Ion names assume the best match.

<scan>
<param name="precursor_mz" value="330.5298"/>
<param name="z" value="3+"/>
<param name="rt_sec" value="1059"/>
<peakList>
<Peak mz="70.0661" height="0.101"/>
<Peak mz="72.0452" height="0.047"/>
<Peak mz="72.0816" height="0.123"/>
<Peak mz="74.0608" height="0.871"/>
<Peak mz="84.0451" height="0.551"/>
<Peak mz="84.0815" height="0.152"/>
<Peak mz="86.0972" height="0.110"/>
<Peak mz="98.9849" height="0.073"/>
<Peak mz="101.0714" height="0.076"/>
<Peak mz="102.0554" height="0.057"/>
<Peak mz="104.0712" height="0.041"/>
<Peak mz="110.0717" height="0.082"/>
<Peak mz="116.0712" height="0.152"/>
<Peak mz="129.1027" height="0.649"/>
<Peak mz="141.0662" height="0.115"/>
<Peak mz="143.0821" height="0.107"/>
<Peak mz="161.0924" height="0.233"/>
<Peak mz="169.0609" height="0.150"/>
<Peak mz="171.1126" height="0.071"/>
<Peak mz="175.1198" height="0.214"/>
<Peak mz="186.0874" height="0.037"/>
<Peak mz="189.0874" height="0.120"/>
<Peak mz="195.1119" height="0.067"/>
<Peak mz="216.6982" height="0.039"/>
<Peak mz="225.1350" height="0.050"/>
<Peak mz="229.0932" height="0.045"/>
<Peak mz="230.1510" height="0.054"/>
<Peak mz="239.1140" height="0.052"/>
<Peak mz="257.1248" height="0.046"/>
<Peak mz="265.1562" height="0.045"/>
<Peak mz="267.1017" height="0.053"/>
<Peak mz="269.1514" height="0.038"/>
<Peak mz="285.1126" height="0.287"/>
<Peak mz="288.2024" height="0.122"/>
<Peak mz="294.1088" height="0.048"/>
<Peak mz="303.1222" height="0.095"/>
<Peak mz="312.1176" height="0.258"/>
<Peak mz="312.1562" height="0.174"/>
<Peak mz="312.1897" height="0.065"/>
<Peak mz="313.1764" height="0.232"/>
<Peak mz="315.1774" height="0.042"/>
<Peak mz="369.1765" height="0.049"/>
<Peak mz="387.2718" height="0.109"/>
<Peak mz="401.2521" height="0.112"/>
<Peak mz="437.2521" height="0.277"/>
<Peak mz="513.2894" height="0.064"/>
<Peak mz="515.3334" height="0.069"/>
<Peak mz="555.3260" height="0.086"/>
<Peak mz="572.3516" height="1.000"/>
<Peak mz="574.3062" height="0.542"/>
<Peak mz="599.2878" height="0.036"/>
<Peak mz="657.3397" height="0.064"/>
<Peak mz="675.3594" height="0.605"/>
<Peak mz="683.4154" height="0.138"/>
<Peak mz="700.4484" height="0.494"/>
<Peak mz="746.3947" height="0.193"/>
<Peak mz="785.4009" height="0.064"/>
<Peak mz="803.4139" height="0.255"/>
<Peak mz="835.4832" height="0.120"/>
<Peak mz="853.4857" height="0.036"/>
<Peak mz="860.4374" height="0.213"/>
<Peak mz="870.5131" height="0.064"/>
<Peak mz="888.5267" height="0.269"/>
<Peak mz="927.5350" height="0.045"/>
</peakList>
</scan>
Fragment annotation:
y1 +R	175.1198
y2 +L	288.2024
y3 +V	387.2718
y4 +Q	515.3334
y5 +G	572.3516
y6 +K	700.4484
y7(2+) +T	401.2521
y8 +S	888.5267
b2 +TS	189.0874
y5-17	555.3260
y6-17	683.4154
y8-18	870.5131
a1	74.0608
a2	161.0924
imm(V)	72.0816
imm(Q-17)	84.0451
imm(K-17)	84.0815
imm(L/I)	86.0972
imm(Q)	101.0714
Interpretation: TSTKGQVLR [very strong, 99%]
Mods: none | Elemental formula: C41H76N14O14 | Precursor error: +1.0 ppm | Explained intensity: 45% | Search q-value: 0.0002 | From protein: MKI67 FHA domain-interacting nucleolar phosphoprotein (NIFK, Q9BYG3) | Protein's organism: Homo sapiens | Neutral mass: 988.568 Da

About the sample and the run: Species of origin: Homo sapiens. Sample conditions: extract: MHC class I immunoprecipitated peptides. Was there a digestion step? No, the peptides were measured without protease treatment. The measurements were made on orbitrap.